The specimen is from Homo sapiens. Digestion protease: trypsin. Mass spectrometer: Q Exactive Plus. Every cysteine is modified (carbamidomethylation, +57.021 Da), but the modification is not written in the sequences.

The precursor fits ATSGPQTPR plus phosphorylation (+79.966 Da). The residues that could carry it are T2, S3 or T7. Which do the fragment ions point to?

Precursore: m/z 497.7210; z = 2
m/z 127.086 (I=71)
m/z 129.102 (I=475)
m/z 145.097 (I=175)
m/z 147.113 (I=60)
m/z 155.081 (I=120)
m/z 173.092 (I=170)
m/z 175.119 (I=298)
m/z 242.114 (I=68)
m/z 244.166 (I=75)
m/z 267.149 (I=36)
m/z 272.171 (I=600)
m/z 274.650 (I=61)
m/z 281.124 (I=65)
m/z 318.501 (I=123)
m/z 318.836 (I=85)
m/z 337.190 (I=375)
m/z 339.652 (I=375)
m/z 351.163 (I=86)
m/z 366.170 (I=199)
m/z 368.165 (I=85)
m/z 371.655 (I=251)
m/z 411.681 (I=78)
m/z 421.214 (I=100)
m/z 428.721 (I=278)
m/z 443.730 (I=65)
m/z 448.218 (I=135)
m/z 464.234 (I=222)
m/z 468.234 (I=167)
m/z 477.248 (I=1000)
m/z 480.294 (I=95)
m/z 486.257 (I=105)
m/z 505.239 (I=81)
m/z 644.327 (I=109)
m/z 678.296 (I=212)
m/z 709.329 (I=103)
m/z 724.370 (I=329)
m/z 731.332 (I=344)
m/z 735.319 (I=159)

Ion(s) y5++ at 339.652, y5+ at 678.296 and y6+ at 735.319: match for T7, no match for S3. b2+ at 173.092, y5++ at 339.652 and y5+ at 678.296 can be explained by T7 but not by T2. The modification resides on T7; written in full, ATSGPQT[Phospho]PR.

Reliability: confident
Fragment ions: 272.171 = y2+; 339.652 = y5++; 724.370 = y7-H3PO4+; 175.119 = y1+; 678.296 = y5+; 145.097 = a2+; 173.092 = b2+; 735.319 = y6+; 155.081 = b2-H2O+; 368.165 = y6++; 411.681 = y7++; 242.114 = b3-H2O+